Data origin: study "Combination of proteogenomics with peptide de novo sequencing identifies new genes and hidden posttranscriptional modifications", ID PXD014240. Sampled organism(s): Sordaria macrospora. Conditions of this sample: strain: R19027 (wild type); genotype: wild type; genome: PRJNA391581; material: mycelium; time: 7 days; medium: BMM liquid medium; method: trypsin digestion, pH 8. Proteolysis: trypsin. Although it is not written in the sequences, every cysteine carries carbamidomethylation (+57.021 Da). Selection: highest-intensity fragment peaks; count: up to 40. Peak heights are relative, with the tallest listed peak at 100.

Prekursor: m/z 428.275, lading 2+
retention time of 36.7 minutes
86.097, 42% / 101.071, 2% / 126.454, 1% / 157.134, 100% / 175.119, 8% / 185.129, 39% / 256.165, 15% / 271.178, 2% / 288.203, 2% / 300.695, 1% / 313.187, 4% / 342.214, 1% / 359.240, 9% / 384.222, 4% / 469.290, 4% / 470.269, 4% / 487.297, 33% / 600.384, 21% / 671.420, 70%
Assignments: y1 175.12; y2 288.20; y3 359.24; y4 487.30; y5 600.38; y5^2 300.70; y6 671.42; b2 185.13; b3 256.17; y2-NH3 271.18; y3-NH3 342.21; y4-H2O 469.29; y4-NH3 470.27; a2 157.13; int AIQ 313.19; int AIQA 384.22; Imm-L/I 86.10; Imm-Q 101.07
Proposed peptide: AIAIQALR
Probability correct: 99%
Modified residues: none
Elemental formula: C38H70N12O10
Neutral mass: 854.535 Da